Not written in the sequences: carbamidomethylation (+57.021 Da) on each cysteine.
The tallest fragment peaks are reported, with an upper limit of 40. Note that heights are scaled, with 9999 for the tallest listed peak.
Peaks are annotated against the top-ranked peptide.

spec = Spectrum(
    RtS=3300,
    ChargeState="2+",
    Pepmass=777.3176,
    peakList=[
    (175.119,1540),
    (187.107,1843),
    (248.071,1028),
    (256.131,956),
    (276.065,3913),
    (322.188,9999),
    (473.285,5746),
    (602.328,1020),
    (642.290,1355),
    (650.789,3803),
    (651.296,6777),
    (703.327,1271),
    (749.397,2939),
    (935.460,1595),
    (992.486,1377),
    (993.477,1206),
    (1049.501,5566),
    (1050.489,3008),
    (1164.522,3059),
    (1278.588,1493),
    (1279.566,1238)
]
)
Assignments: y1 (175.119), a2 (248.071), b2 (276.065), y4 (473.285), y5 (602.328), y6 (749.397), y8 (935.460), y9 (992.486), y10 (1049.501), y11 (1164.522), y12 (1278.588)
Proposed sequence: DCNDGGGEFEGLQR
P(correct): 99%
Could also be: none in contention
PTMs: only the fixed ones
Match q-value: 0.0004
From protein: Man1/Src1 C-terminal domain-containing protein (THAPSDRAFT_21469, B8BVF4)
Stretches of unproven order: D1-C2, G7-E8, G11-Q13

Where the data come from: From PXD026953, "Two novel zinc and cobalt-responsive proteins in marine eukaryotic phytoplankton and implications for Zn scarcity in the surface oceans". The protease here was trypsin. Data were collected on Q Exactive.